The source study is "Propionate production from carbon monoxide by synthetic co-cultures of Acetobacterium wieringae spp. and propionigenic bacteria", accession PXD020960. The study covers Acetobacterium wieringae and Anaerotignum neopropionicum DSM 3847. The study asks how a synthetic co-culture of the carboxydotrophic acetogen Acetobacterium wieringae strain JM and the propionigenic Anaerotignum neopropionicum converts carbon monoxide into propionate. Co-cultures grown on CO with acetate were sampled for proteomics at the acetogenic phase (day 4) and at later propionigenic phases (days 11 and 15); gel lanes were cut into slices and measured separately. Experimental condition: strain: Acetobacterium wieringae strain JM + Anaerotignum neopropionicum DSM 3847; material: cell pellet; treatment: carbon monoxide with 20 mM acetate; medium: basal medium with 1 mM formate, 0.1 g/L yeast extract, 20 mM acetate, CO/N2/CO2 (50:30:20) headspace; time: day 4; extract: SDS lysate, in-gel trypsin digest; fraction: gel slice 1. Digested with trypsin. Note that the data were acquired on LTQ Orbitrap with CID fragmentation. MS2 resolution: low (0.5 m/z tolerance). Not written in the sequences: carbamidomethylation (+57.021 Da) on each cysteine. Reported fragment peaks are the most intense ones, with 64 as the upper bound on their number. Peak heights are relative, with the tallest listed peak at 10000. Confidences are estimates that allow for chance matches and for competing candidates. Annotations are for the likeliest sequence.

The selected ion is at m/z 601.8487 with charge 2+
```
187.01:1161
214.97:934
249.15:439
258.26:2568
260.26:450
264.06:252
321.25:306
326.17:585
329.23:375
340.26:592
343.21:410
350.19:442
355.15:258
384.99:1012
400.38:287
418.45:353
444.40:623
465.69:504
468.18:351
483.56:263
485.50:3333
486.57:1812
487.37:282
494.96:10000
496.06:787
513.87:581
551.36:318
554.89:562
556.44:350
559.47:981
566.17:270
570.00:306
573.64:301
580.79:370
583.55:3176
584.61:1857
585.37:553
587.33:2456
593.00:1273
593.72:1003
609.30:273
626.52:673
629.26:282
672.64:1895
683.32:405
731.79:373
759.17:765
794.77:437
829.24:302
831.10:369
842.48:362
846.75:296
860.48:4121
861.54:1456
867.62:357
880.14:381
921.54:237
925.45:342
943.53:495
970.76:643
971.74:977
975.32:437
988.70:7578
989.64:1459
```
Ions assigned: y2 +LK (260.26), y4 +AI (444.40), y5 +D (559.47), y6 +L (672.64), y8 +GM (860.48), y9 +Q (988.70), y9++ (494.96), b2 +TI (214.97), b3 +Q (343.21), b4 +G (400.38), b9 (943.53), y8-H2O (842.48), y9-NH3 (971.74), b3-NH3 (326.17), b6-H2O (626.52), a2 (187.01), parent-H2O++ (593.00), parent-NH3++ (593.72), y8 isotope (861.54), y9 isotope (989.64)
Candidate peptides:
#1 TIQGMLDAILK (prob. 0.99)
Elemental formula: C53H95N13O16S | Theoretical neutral mass: 1201.6740 Da | Precursor error: +7.3 ppm | Bonds covered: 7 of 10 | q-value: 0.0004 | Peptide ends: one end was not made by the enzyme | Order not fixed by the main ion series: T1-I2, A8-I9, L10-K11